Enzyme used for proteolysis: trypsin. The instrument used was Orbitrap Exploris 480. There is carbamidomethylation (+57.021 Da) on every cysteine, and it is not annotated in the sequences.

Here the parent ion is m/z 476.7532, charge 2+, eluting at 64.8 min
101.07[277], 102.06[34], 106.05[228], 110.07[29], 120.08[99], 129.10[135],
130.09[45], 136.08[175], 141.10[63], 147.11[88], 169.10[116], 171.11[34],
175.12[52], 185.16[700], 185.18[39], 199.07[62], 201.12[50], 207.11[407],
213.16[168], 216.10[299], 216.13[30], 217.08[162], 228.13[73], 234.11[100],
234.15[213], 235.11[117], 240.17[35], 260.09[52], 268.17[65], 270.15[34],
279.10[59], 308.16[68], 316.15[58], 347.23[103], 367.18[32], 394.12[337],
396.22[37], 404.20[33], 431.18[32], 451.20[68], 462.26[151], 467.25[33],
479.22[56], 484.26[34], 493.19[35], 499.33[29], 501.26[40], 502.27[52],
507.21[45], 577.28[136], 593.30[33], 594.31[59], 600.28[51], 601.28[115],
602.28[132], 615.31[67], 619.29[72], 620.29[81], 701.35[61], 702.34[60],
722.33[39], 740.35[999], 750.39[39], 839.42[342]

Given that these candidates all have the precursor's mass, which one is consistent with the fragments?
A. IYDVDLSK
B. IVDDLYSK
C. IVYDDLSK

(C)
A count of matched b and y ions gives 5 for A, 5 for B and 8 for C.

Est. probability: 99%
Ions assigned: {"y1-18": 129.10, "y1-17": 130.09, "Y immonium": 136.08, "y1": 147.11, "a2": 185.16, "internal-LS": 201.12, "b2": 213.16, "y2-18": 216.13, "y2": 234.15, "internal-YD": 279.10, "internal-DLS": 316.15, "y3": 347.23, "internal-YDD": 394.12, "internal-DDLS": 431.18, "y4": 462.26, "internal-VYDD": 493.19, "internal-YDDL": 507.21, "y5": 577.28, "b6-18": 701.35, "y6-18": 722.33, "y6": 740.35, "y7": 839.42}